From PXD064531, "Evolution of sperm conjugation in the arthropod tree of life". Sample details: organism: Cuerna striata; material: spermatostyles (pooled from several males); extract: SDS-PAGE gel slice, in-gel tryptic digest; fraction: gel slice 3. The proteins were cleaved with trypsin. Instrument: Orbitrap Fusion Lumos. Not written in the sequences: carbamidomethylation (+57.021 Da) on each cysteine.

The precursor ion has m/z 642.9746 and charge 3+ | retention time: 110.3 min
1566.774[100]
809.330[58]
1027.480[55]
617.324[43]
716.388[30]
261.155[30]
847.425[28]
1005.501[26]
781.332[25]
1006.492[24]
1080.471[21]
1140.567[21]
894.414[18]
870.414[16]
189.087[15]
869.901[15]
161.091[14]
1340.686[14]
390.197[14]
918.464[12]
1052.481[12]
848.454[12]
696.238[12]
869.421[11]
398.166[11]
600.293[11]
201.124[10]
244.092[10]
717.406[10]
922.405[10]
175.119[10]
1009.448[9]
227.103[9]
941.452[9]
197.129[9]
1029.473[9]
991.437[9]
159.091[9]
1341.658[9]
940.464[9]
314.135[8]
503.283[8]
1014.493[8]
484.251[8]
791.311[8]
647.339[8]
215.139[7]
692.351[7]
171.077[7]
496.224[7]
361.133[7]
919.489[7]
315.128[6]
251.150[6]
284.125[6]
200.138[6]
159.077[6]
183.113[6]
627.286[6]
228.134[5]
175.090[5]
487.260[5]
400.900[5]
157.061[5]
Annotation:
- 261.155: y3 +GGK
- 390.197: y4 +E
- 503.283: y5 +L
- 617.324: y6 +N
- 716.388: y7 +V
- 847.425: y8 +M
- 918.464: y9 +A
- 1005.501: y10 +S
- 1566.774: y15
- 189.087: b2 +ST
- 361.133: b4 +GD
- 696.238: b7 +PE(na)S
- 809.330: b8 +L
- 922.405: b9 +I
- 1009.448: b10 +S
- 1080.471: b11 +A
- 600.293: y6-NH3
- 171.077: b2-H2O
- 791.311: b8-H2O
- 991.437: b10-H2O
- 161.091: a2
- 781.332: a8
- 894.414: a9
- 1052.481: a11
- 159.077: int TG
- 183.113: int SL-H2O
- 200.138: int NL-CO
- 201.124: int SL
- 228.134: int NL
- 244.092: int EGG
Possible peptides:
1. STGDPESLISAMVNLEGGK with a sodium ion in place of a proton (+21.982 Da); the site is not settled - fairly confident, 90%
Measured neutral mass: 1925.902 Da